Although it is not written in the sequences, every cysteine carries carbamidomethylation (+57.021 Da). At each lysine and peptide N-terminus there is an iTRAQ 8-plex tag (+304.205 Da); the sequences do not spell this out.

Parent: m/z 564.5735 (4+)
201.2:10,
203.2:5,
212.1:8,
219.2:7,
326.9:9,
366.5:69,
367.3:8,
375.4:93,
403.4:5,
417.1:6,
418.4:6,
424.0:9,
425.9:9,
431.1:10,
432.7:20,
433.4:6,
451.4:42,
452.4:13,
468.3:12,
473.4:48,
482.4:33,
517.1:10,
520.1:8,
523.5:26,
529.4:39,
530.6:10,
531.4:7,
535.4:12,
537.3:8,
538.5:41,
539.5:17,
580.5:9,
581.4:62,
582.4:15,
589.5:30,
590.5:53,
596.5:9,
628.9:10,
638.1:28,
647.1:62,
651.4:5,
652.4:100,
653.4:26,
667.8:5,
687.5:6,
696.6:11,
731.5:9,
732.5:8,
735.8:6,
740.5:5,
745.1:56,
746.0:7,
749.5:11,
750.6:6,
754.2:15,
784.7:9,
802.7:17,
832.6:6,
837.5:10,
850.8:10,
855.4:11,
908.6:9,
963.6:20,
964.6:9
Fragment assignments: 451.4 y1+; 538.5 y2+; 590.5 y8++; 468.3 b1+; 581.4 b2+; 589.5 b8++; 696.6 b10++; 433.4 y1-H2O+; 832.6 b5-H2O+; 580.5 b8-H2O++; 687.5 b10-H2O++; 326.9 y3++ or b3++; 375.4 y4++ or b4++; 482.4 y6++ or b6++; 638.1 b9-H2O++ or y9-H2O++; 647.1 y9++ or b9++; 652.4 y3+ or b3+; 731.5 b4-H2O+ or y4-H2O+; 745.1 b11-H2O++ or y11-H2O++; 749.5 b4+ or y4+; 754.2 y11++ or b11++; 802.7 y12++ or b12++; 963.6 y6+ or b6+; 452.4 y1+ isotope; 539.5 y2+ isotope; 582.4 b2+ isotope
Best match: YIAPTILTDVDPNSK - very strong, 99%
PTMs: only the fixed ones | Matched intensity: 61% | Observed mass: 2254.265 Da | Order not fixed by the main ion series: A3-L7, D9-V10, D11-N13

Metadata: Biological source: Rattus rattus. The protease used was trypsin. Tandem mass spectra were obtained on LTQ Orbitrap Velos by means of CID fragmentation. MS2 resolution: low (0.5 m/z tolerance).